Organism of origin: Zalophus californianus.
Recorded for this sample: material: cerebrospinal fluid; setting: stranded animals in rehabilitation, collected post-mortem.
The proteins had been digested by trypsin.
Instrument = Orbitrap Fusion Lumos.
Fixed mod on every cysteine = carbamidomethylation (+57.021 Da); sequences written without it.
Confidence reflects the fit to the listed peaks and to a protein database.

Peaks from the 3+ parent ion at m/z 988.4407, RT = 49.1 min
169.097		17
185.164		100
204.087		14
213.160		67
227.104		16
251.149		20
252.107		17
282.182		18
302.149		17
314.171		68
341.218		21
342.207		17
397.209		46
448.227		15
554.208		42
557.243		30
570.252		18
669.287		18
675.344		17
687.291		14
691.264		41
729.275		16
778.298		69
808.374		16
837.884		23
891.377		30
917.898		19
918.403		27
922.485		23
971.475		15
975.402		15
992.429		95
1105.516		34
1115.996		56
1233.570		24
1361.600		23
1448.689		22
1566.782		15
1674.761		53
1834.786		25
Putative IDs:
#1 LVESSGCPALDCPESQQITLSHSCCK [0.99]
Chemical formula: C119H195N35O45S4 | Calculated mass: 2962.2929 Da | Mass error: +2.5 ppm | Explained intensity: 72% | Backbone bonds with an ion: 13 of 25 | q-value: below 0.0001 | From protein: Protein kinase C-binding protein NELL2 (NELL2, A0A6J2D7Q8) | Observed mass: 2962.300 Da
Matched peaks:
185.164,a2
992.429,y8
778.298,y6
213.160,b2
1115.996,y19 2+
1674.761,y14
397.209,int. PALD
554.208,y4
691.264,y5
1105.516,y9
891.377,y7
557.243,int. PALDC
918.403,y15 2+ M+1
1834.786,y15
1233.570,y10
837.884,y14 2+
917.898,y15 2+
282.182,int. PAL
570.252,int. PESQQ
169.097,int. PA
342.207,b3
227.104,int. PE
975.402,y16 2+